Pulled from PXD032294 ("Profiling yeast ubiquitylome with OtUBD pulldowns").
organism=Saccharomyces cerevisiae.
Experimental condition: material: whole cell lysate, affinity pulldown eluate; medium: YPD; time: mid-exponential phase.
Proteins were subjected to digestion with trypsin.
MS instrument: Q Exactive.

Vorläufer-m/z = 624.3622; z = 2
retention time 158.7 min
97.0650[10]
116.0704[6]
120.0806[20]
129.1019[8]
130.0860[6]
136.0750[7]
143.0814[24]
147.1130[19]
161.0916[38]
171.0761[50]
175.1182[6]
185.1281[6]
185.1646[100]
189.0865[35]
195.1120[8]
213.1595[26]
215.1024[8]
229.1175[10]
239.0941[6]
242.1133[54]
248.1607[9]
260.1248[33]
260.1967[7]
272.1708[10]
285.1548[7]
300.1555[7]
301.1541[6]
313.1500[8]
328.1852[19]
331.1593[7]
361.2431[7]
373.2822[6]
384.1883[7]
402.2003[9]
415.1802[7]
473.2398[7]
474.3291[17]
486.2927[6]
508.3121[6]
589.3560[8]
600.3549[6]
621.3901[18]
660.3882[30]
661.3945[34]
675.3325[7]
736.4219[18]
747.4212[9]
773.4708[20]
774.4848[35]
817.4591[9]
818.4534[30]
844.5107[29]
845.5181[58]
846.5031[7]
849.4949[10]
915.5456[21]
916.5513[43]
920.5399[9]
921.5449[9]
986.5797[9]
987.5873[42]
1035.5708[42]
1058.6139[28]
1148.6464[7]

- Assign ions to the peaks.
  120.0806 = imm. F, 129.1019 = y1-H2O, 130.0860 = y1-NH3, 147.1130 = y1, 185.1646 = a2, 213.1595 = b2, 248.1607 = y2, 300.1555 = int. LDA, 328.1852 = b3, 361.2431 = y3, 415.1802 = int. DAID, 508.3121 = y4, 621.3901 = y5, 736.4219 = y6, 849.4949 = y7, 920.5399 = y8, 921.5449 = y8+i, 1035.5708 = y9, 1148.6464 = y10

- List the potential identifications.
  VLDAIDLFLTK
Reliability: 0.90

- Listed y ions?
  y1, y2, y3, y4, y5, y6, y7, y8, y9 and y10.

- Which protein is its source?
  Vacuolar protein sorting-associated protein 54 (VPS54, Q12071), residues 230 to 240.

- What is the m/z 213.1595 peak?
  The peak at m/z 213.1595 belongs to b2, i.e. the first 2 residues (VL), charge 1+.